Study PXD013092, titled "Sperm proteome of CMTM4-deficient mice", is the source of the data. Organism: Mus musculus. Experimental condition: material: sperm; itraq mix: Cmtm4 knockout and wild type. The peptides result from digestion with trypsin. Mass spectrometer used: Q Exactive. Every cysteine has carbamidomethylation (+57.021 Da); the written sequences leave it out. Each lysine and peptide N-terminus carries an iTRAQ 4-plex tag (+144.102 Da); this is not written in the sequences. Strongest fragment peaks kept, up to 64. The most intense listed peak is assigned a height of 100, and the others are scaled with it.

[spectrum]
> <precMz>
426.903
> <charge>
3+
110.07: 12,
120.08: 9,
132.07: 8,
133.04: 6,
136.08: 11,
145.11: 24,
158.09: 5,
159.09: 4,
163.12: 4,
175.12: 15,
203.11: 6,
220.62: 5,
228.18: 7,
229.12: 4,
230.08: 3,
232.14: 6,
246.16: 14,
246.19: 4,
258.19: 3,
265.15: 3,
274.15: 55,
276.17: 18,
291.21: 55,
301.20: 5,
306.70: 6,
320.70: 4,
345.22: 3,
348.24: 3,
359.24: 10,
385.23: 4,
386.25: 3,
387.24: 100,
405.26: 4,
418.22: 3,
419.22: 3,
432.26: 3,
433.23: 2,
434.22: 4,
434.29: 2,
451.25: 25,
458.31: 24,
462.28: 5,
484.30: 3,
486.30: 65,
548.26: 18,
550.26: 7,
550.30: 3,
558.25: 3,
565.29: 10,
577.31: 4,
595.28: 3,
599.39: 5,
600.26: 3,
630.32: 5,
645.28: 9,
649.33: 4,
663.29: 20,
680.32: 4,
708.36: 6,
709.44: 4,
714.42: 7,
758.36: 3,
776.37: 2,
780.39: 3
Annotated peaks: 133.04 imm. C(cam), 145.11 cleaved tag, 229.12 int. LD, 230.08 int. DN, 246.16 a1, 274.15 b1, 291.21 y1, 359.24 a2, 387.24 b2, 433.23 y2-H2O, 434.22 y2-NH3, 451.25 y2, 458.31 a3, 486.30 b3, 548.26 y3-NH3, 565.29 y3, 599.39 b4, 663.29 y4-NH3, 680.32 y4, 714.42 b5, 776.37 y5-NH3
Candidate peptides:
1. ELVLDNCK - high, 99%
Modified residues: only the fixed ones; Formula: C49[13C]6H95N13[15N]2O17S; Monoisotopic mass: 1277.6893 Da; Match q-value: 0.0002